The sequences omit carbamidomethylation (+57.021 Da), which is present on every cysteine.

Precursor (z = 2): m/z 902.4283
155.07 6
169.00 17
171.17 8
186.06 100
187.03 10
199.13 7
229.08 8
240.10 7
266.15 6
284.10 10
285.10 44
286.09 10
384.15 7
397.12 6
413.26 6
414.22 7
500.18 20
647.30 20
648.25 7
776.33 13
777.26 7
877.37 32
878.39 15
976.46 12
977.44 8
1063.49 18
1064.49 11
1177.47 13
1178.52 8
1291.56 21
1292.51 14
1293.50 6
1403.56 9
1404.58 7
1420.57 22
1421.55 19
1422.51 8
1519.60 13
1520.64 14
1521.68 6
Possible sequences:
1. GQVVENNSVTEFSEEK[Label:13C(6)15N(2)] [99%]
Molecular formula: C69[13C]6H118N18[15N]2O31; Calculated mass: 1802.8414 Da; Explained intensity: 87%; From protein: Serine/threonine-protein kinase RIO2 (RIOK2, Q9BVS4); Protein's organism: Homo sapiens; Order taken from the database: G1-Q2
What each peak is: 155.07 -> y1; 169.00 -> b2-NH3; 186.06 -> b2; 266.15 -> y2-H2O; 284.10 -> y2; 285.10 -> b3; 384.15 -> b4; 413.26 -> y3; 500.18 -> y4; 647.30 -> y5; 648.25 -> y5 isotope; 776.33 -> y6; 777.26 -> y6 isotope; 877.37 -> y7; 878.39 -> y7 isotope; 976.46 -> y8; 977.44 -> y8 isotope; 1063.49 -> y9; 1064.49 -> y9 isotope; 1177.47 -> y10; 1178.52 -> y10 isotope; 1291.56 -> y11; 1292.51 -> y11 isotope; 1403.56 -> y12-NH3; 1404.58 -> y12-NH3 isotope; 1420.57 -> y12; 1421.55 -> y12 isotope; 1519.60 -> y13; 1520.64 -> b14; 1521.68 -> b14 isotope

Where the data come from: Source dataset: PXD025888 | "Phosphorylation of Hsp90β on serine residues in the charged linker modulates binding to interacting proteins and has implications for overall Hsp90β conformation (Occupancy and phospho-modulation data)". The sample was obtained from Homo sapiens. Instrument | Orbitrap Fusion. Fragments were measured at unit resolution, so match them within 0.5 m/z.